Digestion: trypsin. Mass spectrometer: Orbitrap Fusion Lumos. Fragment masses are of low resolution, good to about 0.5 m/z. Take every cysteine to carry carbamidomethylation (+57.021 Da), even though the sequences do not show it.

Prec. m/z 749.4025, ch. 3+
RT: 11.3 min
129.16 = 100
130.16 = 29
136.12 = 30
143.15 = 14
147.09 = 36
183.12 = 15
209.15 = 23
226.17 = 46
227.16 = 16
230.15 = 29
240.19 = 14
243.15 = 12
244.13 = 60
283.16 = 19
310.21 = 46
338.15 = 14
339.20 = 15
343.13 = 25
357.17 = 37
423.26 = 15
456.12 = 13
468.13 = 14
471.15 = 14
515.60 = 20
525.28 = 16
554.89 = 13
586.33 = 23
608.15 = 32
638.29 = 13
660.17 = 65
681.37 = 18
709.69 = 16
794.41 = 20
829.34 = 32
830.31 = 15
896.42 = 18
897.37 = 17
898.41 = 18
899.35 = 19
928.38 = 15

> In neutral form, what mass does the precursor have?
A neutral mass of 2245.186 Da follows from (m/z − 1.00728) × 3.

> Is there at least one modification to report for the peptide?
No, there is none to report.

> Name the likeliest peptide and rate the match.
DKTQLQDVPLGEKIEEIYK
Estimated probability: 0.99
Next best: none

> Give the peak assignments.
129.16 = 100 y1-H2O
130.16 = 29 unassigned
136.12 = 30 immonium Y
143.15 = 14 unassigned
147.09 = 36 y1
183.12 = 15 unassigned
209.15 = 23 unassigned
226.17 = 46 b2-H2O
227.16 = 16 unassigned
230.15 = 29 unassigned
240.19 = 14 unassigned
243.15 = 12 unassigned
244.13 = 60 b2
283.16 = 19 unassigned
310.21 = 46 y2
338.15 = 14 unassigned
339.20 = 15 unassigned
343.13 = 25 unassigned
357.17 = 37 unassigned
423.26 = 15 y3
456.12 = 13 unassigned
468.13 = 14 unassigned
471.15 = 14 unassigned
515.60 = 20 unassigned
525.28 = 16 unassigned
554.89 = 13 y9(2+)
586.33 = 23 b5
608.15 = 32 unassigned
638.29 = 13 unassigned
660.17 = 65 y11(2+)
681.37 = 18 y5
709.69 = 16 y12(2+)
794.41 = 20 y6
829.34 = 32 b7
830.31 = 15 b7 13C
896.42 = 18 unassigned
897.37 = 17 unassigned
898.41 = 18 unassigned
899.35 = 19 unassigned
928.38 = 15 b8